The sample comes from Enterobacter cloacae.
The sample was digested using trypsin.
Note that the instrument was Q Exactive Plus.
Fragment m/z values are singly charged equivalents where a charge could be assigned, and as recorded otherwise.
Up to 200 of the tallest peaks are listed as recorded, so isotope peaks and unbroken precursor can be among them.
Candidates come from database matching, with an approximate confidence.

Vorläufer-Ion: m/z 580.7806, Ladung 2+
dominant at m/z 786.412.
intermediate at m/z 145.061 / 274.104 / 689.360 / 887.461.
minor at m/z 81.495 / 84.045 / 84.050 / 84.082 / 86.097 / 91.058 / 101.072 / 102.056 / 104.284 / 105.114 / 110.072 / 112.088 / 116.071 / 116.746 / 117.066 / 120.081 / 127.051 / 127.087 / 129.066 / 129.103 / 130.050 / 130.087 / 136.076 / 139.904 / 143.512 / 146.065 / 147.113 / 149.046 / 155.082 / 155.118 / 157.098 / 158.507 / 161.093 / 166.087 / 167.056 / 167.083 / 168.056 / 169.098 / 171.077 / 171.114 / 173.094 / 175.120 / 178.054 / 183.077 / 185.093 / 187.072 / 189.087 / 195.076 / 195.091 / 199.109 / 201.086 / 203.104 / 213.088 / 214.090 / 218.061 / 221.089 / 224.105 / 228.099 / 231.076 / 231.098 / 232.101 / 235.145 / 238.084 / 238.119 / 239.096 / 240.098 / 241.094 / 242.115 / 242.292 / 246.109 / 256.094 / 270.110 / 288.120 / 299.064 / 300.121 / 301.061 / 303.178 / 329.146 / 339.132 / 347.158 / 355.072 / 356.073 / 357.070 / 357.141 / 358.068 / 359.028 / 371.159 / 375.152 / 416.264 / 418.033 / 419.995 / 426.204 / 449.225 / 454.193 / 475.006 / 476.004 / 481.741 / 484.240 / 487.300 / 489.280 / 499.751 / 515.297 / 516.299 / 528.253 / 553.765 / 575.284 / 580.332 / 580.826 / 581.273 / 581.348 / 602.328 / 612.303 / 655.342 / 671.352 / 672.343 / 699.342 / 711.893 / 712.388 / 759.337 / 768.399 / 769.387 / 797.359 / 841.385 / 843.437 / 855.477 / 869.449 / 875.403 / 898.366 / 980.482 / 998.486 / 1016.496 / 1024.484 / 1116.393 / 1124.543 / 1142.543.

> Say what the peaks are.
imm. E-H2O = 84.045, imm. L/I = 86.097, imm. Q = 101.072, imm. E = 102.056, imm. R-NH3 = 112.088, a2 = 117.066, b2-H2O = 127.051, b2 = 145.061, b2+i = 146.065, int PS-CO = 157.098, int PS-H2O = 167.083, int TP-CO = 171.114, y1 = 175.120, int PS = 185.093, int GE = 187.072, int TP = 199.109, int ET-CO = 203.104, int ET-H2O = 213.088, int ET-H2O+i = 214.090, int ET = 231.098, int ET+i = 232.101, a3 = 246.109, b3-H2O = 256.094, int GET-H2O = 270.110, b3 = 274.104, int GET = 288.120, int PSD = 300.121, y2 = 303.178, a4 = 347.158, b4-H2O = 357.141, int PSDA = 371.159, b4 = 375.152, y3 = 416.264, b5-H2O = 454.193, int PSDAL = 484.240, y4 = 487.300, y9-H2O^2 = 499.751, y5 = 602.328, int PSDALQ = 612.303, y6-H2O = 671.352, y6 = 689.360, y7-H2O = 768.399, y7-NH3 = 769.387, y7 = 786.412, y8-H2O = 869.449, y8 = 887.461, y9-H2O = 998.486, y9 = 1016.496

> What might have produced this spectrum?
* SGETPSDALQR (99%)

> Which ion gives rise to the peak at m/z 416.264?
The peak at m/z 416.264 belongs to y3, i.e. the last 3 residues (LQR), charge 1+.

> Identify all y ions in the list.
y1, y2, y3, y4, y5, y6, y7, y8 and y9.

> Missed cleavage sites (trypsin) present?
No.

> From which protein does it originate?
Glutamate--cysteine ligase (gshA, A0A4Q2E5F3), residues 307 to 317.